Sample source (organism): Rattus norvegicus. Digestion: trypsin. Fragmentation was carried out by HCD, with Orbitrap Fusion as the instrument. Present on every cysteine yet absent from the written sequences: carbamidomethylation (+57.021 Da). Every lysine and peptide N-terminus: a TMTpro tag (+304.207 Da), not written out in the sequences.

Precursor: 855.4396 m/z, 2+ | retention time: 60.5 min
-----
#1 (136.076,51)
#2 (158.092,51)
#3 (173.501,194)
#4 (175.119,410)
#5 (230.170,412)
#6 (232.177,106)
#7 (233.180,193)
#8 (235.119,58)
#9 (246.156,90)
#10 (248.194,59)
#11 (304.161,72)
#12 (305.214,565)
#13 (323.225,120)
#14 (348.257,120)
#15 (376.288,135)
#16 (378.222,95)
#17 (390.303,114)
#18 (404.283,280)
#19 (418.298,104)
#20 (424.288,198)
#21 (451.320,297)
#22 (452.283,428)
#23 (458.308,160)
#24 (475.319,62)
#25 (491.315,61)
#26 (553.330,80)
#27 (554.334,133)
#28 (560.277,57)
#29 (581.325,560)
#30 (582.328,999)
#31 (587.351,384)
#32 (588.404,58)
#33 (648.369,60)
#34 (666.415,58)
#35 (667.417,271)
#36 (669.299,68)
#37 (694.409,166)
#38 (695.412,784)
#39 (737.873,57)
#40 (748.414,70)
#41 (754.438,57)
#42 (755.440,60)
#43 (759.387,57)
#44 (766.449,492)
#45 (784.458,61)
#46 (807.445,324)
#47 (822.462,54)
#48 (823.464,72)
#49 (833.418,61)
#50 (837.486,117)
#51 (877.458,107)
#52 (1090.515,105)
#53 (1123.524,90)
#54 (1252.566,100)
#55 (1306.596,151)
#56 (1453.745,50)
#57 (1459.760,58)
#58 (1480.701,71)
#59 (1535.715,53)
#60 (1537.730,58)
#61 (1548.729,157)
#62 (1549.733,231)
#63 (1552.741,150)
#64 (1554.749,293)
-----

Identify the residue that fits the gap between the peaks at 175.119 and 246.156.
The step is 71.037; alanine (A) has residue mass 71.037 and matches it.

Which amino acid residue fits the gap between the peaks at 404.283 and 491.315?
The residue matching the gap of 87.032 is serine (S), residue mass 87.032.

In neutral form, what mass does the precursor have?
1708.865 Da, found by subtracting 1.00728 from the m/z and multiplying the difference by 2.

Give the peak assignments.
| m/z | ion |
|---|---|
| 158.092 | y1-NH3 |
| 175.119 | y1 |
| 246.156 | y2 |
| 305.214 | cleaved tag |
| 376.288 | a1 |
| 404.283 | b1 |
| 458.308 | y4 |
| 491.315 | b2 |
| 587.351 | y5 |
| 748.414 | b4 |
| 833.418 | y7 |
| 877.458 | b5 |
| 1090.515 | y9 |
| 1123.524 | b7 |
| 1252.566 | b8 |
| 1306.596 | y11 |

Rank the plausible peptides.
#1 VSEQEMDEVIAR	high, 99%